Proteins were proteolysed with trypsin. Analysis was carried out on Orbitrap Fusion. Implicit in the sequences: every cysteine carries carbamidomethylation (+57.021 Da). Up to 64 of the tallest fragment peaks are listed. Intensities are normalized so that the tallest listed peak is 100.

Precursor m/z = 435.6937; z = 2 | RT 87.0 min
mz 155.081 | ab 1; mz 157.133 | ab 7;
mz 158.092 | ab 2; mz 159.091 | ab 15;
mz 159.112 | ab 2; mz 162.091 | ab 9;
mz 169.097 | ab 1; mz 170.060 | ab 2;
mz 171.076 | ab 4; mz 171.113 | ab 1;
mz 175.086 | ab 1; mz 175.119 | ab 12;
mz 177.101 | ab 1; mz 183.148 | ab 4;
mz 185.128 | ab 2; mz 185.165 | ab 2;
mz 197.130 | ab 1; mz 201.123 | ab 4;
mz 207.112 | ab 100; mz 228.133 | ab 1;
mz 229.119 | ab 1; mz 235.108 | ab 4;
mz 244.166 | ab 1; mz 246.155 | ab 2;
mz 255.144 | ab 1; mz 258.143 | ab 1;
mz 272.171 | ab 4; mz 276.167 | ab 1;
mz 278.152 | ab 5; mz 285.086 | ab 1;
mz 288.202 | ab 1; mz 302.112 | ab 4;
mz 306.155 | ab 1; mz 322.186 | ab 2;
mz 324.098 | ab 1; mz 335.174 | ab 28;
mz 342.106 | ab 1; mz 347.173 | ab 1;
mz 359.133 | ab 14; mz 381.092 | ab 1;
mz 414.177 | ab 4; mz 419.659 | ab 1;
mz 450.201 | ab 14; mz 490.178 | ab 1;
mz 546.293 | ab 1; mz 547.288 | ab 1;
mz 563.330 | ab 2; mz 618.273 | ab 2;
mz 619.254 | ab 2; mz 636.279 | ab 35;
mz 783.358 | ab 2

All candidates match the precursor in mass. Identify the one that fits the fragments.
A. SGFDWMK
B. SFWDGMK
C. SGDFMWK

The peptide is SFWDGMK (B). Compare the matched b and y ions: 2 for A, 5 for B and 2 for C.

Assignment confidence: 0.99
Matched peaks:
  159.091 Imm-W
  207.112 a(2)
  235.108 b(2)
  278.152 y(2)
  302.112 internal WD
  335.174 y(3)
  359.133 internal WDG
  450.201 y(4)
  618.273 y(5)-H2O
  619.254 y(5)-NH3
  636.279 y(5)